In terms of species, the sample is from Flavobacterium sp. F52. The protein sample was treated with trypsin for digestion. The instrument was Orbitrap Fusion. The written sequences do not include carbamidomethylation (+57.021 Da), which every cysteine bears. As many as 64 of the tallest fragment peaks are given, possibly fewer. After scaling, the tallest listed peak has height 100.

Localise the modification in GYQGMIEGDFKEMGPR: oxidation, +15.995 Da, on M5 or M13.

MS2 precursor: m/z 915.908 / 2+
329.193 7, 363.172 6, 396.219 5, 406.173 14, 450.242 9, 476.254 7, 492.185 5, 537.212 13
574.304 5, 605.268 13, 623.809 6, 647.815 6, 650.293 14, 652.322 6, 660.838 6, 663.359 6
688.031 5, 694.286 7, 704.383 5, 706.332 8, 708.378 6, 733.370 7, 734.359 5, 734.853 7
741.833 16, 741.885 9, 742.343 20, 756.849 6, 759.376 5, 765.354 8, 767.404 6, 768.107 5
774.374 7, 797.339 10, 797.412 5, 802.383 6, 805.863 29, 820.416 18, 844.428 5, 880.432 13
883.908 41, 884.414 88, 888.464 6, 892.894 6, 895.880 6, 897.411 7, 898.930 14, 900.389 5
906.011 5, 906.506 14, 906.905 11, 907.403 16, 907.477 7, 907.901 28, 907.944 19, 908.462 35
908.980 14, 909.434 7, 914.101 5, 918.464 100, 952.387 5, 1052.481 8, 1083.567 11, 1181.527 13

The signal assigned to y5 at 605.268, b6 at 650.293 and y10 at 1181.527 is compatible with M13 and not with M5. The site of modification is M13; the peptide is GYQGMIEGDFKEM[Oxidation]GPR.

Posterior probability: 0.99
Ion assignments: 329.193 = y3, 605.268 = y5, 733.370 = y6, 880.432 = y7, 1052.481 = y9, 1181.527 = y10, 647.815 = y11++, 741.833 = y13++, 805.863 = y14++, 406.173 = b4, 537.212 = b5, 650.293 = b6, 883.908 = prec-CH4SO++, 906.905 = prec-H2O++, 907.403 = prec-NH3++, 907.901 = prec-NH3++ isotope